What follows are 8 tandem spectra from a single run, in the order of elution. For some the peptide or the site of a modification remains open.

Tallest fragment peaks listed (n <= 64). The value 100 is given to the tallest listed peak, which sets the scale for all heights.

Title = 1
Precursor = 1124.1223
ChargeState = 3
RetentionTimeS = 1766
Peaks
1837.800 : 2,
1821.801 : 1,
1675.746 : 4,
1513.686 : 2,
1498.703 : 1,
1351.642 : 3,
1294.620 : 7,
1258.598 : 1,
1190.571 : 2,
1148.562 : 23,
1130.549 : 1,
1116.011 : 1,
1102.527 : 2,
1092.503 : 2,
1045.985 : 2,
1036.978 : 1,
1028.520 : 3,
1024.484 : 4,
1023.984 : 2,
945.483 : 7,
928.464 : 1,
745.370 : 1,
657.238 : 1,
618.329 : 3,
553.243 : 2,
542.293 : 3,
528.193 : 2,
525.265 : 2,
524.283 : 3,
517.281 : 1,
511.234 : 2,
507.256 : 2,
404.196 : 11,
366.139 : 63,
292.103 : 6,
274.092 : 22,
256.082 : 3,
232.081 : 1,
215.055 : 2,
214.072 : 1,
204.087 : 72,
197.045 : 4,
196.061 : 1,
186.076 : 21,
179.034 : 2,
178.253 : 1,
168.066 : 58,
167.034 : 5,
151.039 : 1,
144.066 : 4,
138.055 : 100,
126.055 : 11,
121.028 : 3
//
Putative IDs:
1) GGN(+2424.87)VTLPC(+57.02)K (90%)
Source protein: Hyaluronan and proteoglycan link protein 1 (HAPLN1, P10915)
Protein positions: 54-62
Matched peaks: y3 = 404.196; y4 = 517.281; y5 = 618.329; b6 = 542.293; b6-H2O = 524.283; b6-NH3 = 525.265; HexNAc fragment = 138.055; HexNAc fragment = 144.066; HexNAc-2H2O = 168.066; HexNAc-H2O = 186.076; HexNAc = 204.087; NeuAc-H2O = 274.092; NeuAc = 292.103; HexHexNAc = 366.139; Hex2HexNAc = 528.193; HexHexNAcNeuAc = 657.238; Y0 = 945.483; Y1 = 1148.562; Y1+Fuc = 1294.620; Y2 = 1351.642; Y3 = 1513.686; Y4 = 1675.746; Y5 = 1837.800

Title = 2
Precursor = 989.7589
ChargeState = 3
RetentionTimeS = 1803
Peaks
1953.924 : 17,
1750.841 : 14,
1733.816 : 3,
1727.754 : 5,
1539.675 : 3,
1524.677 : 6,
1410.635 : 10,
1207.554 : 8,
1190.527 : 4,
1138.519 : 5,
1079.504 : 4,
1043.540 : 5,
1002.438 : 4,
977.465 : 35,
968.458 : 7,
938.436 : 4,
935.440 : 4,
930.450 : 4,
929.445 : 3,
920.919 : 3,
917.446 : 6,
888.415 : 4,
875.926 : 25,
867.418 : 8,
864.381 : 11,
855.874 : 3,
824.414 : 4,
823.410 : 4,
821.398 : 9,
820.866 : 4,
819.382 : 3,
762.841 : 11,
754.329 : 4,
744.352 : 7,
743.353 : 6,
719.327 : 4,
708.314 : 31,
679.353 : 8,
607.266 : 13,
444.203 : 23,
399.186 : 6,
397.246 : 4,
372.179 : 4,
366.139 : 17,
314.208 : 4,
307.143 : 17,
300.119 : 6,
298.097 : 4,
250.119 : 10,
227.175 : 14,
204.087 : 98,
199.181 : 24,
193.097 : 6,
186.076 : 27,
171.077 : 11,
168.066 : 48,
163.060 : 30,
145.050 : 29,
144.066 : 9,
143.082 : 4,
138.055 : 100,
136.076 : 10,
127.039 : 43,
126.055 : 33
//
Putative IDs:
1) LLSTEGSQN(+1216.42)ITYHC(+57.02)K (90%)
Source protein: Collagen alpha-1(II) chain (COL2A1, P02458)
Protein positions: 1380-1394
Matched peaks: y2 = 307.143; y3 = 444.203; y4 = 607.266; y5 = 708.314; y6 = 821.398; y7 = 935.440; y10 = 1207.554; y12²⁺ = 719.327; y13 = 1524.677; y13²⁺ = 762.841; y14²⁺ = 819.382; b2 = 227.175; b3 = 314.208; b9 = 930.450; b10 = 1043.540; y10-NH3 = 1190.527; y13-NH3²⁺ = 754.329; b4-H2O = 397.246; a2 = 199.181; HexNAc fragment = 138.055; HexNAc fragment = 144.066; HexNAc-2H2O = 168.066; HexNAc-H2O = 186.076; HexNAc = 204.087; HexHexNAc = 366.139; Y0²⁺ = 875.926; Y1²⁺ = 977.465; Y0 = 1750.841; Y1 = 1953.924; internal HC(+57.02) = 298.097; immonium Y = 136.076

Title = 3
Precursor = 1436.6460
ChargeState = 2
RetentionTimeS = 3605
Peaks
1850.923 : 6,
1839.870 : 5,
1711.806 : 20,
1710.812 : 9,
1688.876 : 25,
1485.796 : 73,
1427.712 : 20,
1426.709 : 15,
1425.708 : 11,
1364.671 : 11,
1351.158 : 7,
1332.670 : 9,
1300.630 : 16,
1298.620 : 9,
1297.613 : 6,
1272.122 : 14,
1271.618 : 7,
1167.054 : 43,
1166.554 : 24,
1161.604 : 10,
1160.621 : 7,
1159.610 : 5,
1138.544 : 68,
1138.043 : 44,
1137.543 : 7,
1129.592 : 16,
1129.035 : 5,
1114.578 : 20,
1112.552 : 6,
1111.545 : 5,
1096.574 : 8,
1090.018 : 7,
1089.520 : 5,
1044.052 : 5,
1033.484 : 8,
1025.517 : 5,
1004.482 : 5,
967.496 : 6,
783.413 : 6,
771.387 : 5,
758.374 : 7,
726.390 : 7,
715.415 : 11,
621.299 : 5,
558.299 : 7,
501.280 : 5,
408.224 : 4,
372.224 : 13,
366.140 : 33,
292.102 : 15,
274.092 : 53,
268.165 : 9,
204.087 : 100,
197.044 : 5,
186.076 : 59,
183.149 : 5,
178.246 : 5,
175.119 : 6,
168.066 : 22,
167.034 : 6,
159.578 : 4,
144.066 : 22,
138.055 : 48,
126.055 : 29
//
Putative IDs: unassigned

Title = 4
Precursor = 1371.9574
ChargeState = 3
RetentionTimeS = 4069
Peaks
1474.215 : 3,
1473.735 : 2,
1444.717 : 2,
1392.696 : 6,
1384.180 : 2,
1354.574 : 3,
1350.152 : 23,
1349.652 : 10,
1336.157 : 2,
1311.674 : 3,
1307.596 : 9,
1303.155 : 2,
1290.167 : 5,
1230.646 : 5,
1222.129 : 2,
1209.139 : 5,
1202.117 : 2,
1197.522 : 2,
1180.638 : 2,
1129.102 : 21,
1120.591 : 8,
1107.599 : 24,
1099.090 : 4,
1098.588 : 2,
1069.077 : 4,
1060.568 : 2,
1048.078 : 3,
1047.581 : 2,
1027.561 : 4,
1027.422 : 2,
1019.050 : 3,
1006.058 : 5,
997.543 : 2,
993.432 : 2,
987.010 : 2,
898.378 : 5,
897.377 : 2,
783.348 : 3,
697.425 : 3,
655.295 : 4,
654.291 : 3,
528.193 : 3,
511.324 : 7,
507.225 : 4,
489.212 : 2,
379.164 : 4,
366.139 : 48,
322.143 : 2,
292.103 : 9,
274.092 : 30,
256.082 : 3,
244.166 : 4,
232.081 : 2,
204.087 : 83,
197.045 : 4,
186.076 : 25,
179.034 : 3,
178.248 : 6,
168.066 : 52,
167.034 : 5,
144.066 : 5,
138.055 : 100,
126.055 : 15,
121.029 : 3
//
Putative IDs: no reliable match

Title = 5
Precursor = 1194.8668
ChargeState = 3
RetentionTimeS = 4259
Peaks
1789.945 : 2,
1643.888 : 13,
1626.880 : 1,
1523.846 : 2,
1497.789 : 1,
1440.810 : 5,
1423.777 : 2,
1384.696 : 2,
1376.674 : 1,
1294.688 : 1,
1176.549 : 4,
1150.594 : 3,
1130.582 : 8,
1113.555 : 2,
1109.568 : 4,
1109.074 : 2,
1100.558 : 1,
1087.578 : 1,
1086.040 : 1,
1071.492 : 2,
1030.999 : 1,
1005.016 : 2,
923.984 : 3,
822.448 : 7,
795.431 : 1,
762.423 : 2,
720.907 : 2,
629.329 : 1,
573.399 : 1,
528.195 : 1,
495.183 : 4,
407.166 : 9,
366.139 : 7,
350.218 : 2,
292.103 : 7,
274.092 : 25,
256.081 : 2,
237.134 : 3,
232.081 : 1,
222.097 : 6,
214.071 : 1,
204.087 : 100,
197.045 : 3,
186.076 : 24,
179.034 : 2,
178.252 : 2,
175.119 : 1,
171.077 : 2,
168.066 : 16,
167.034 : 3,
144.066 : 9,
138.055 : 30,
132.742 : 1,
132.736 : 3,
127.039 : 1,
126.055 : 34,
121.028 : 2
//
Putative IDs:
1) VHIN(+2141.79)TTSDSILLK (90%)
Source protein: Target of Nesh-SH3 (ABI3BP, Q7Z7G0)
Protein positions: 34-46
Matched peaks: y5 = 573.399; b2 = 237.134; b3 = 350.218; b12 = 1294.688; HexNAc fragment = 138.055; HexNAc fragment = 144.066; HexNAc-2H2O = 168.066; HexNAc-H2O = 186.076; HexNAc = 204.087; NeuAc-H2O = 274.092; NeuAc = 292.103; HexHexNAc = 366.139; Hex2HexNAc = 528.195; Y0²⁺ = 720.907; Y1²⁺ = 822.448; Y2²⁺ = 923.984; Y3²⁺ = 1005.016; Y4²⁺ = 1086.040; Y0 = 1440.810; Y1 = 1643.888; Y1+Fuc = 1789.945

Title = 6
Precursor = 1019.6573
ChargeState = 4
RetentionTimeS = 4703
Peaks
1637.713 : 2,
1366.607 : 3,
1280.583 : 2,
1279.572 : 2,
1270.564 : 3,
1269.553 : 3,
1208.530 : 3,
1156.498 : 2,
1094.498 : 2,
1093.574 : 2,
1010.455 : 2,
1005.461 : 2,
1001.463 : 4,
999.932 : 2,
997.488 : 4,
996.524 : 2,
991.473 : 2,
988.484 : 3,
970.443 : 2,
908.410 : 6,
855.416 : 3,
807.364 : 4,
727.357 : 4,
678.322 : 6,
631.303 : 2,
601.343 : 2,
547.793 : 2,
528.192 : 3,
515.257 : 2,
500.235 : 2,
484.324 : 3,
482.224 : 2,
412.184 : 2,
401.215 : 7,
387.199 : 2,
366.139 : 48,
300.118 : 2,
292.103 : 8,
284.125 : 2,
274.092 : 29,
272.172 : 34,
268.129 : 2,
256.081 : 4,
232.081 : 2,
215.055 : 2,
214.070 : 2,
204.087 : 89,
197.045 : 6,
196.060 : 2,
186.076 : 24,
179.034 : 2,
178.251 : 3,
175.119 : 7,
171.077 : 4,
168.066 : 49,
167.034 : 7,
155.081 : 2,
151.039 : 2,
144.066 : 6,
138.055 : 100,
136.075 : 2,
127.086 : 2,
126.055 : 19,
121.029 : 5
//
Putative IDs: no peptide assigned

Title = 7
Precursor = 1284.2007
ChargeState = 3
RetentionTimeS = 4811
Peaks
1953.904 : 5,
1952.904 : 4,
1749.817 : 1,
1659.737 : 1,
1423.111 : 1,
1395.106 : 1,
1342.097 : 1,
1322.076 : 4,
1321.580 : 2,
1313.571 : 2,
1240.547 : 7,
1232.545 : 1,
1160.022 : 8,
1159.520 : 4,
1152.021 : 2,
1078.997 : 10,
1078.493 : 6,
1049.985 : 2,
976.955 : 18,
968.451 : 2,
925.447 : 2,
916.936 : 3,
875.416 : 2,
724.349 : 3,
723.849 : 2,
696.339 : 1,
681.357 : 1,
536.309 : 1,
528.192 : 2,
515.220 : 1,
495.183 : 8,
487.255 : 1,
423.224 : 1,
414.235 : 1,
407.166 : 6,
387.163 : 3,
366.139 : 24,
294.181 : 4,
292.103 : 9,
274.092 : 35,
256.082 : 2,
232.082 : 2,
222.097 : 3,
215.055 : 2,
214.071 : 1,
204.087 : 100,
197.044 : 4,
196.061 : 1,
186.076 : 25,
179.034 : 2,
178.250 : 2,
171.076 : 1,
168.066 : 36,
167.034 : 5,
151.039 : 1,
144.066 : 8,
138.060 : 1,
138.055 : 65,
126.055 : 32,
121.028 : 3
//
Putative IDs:
1) DRDQPN(+2100.76)VSAAC(+57.02)LEFK (90%)
Source protein: Cartilage intermediate layer protein 1 (CILP, O75339)
Protein positions: 995-1009
Matched peaks: y2 = 294.181; y3 = 423.224; y4 = 536.309; y5 = 696.339; y8 = 925.447; b3 = 387.163; b4 = 515.220; HexNAc fragment = 138.055; HexNAc fragment = 144.066; HexNAc-2H2O = 168.066; HexNAc-H2O = 186.076; HexNAc = 204.087; NeuAc-H2O = 274.092; NeuAc = 292.103; HexHexNAc = 366.139; Hex2HexNAc = 528.192; Y0²⁺ = 875.416; Y1²⁺ = 976.955; Y1+Fuc²⁺ = 1049.985; Y2²⁺ = 1078.493; Y3²⁺ = 1159.520; Y4²⁺ = 1240.547; Y5²⁺ = 1321.580; Y0 = 1749.817; Y1 = 1952.904; Y2²⁺ 13C = 1078.997; Y3²⁺ 13C = 1160.022; Y5²⁺ 13C = 1322.076; Y1 13C = 1953.904

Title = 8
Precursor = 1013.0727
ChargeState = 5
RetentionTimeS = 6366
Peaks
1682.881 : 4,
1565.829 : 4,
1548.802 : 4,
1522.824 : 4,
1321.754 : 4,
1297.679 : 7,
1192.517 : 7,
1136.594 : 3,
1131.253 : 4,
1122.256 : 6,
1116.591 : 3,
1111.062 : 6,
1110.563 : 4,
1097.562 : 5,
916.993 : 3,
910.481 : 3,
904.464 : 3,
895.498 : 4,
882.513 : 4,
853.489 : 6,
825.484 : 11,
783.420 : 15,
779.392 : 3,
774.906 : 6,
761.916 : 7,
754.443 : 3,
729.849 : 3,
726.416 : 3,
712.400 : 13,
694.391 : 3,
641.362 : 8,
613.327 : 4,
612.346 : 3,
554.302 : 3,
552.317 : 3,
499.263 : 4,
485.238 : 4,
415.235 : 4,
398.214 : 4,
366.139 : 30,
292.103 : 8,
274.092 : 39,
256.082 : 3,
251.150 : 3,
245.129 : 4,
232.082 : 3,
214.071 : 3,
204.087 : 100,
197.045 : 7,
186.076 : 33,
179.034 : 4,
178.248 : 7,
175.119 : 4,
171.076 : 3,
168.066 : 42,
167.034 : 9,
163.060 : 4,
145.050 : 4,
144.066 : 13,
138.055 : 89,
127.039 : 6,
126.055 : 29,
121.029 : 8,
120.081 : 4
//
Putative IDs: none found

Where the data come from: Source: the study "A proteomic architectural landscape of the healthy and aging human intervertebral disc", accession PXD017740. This one is from Homo sapiens. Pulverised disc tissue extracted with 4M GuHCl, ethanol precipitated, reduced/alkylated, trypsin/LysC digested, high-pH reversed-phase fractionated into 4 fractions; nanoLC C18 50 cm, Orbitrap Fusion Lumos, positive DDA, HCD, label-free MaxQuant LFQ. Sample conditions: material: intervertebral disc; extract: 4M guanidine hydrochloride extract, tryptic peptides; fraction: high pH reversed-phase fraction 2. Digestion enzyme: trypsin. The spectra come from Orbitrap Fusion Lumos, and fragmentation was by HCD.